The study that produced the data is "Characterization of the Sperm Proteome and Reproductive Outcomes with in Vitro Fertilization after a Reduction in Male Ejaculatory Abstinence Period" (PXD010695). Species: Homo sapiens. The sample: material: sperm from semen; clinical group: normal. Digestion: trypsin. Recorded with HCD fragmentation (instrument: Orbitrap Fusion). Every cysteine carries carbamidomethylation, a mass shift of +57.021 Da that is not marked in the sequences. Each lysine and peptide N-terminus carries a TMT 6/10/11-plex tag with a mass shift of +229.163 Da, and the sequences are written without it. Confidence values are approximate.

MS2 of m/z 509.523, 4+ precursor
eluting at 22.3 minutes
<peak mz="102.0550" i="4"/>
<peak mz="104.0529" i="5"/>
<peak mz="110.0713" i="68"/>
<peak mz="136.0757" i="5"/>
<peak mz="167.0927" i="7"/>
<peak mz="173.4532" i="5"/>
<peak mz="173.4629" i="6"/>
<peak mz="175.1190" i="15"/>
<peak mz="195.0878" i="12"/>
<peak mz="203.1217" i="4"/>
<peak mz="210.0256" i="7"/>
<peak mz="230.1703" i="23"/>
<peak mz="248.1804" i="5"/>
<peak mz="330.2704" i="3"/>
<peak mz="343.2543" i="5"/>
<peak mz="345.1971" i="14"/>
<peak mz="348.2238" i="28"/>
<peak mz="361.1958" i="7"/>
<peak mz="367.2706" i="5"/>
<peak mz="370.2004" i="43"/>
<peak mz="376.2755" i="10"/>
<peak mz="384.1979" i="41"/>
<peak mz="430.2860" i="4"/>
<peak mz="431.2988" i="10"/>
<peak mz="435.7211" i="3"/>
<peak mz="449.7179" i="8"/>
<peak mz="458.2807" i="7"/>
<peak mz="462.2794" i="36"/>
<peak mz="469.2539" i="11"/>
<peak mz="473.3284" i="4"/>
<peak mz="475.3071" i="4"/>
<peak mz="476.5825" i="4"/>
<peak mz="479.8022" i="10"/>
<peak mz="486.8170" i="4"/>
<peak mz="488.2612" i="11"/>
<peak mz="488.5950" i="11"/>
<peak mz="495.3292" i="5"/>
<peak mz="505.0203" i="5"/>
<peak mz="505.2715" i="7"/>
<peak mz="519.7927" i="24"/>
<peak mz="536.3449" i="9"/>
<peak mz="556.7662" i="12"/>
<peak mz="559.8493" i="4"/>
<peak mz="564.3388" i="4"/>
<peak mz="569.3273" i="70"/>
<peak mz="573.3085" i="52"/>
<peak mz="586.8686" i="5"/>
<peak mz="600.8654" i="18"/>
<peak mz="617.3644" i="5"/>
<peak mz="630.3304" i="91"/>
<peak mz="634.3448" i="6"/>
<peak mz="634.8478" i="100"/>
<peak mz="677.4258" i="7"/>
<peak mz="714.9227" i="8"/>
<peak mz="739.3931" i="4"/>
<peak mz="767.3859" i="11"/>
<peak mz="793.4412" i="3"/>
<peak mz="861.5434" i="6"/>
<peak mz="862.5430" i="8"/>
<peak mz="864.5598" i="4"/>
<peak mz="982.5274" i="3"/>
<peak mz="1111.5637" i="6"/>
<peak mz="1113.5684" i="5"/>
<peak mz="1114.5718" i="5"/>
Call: DIDGHMVN[Deamidated]LDKYR [0.99]
Modifications: deamidation on N8
Formula: C83[13C]8H145N21[15N]2O27S
Monoisotopic mass: 2034.0610 Da
Share of listed intensity explained: 74%
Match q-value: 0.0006
Source protein: Phospholipid hydroperoxide glutathione peroxidase GPX4 (GPX4, P36969)
Precursor neutral mass: 2034.063 Da
Residues the ladder does not order: L9-D10, K11-Y12
Explained peaks: 634.8478: y8++, 630.3304: b4, 569.3273: y7++, 110.0713: Imm-H, 573.3085: b3, 384.1979: b5++, 462.2794: y5++, 348.2238: y3++, 519.7927: y6++, 230.1703: cleaved tag, 175.1190: y1, 345.1971: b1, 195.0878: int. GH, 556.7662: b8++, 767.3859: b5, 488.5950: y10+++ isotope, 469.2539: y9+++, 488.2612: y10+++, 449.7179: b6++, 167.0927: int. GH-CO, 505.2715: prec-NH3++++, 458.2807: b2, 677.4258: y3-H2O, 505.0203: prec-H2O++++, 104.0529: Imm-M, 136.0757: Imm-Y, 739.3931: a5, 430.2860: a2, 793.4412: y4-NH3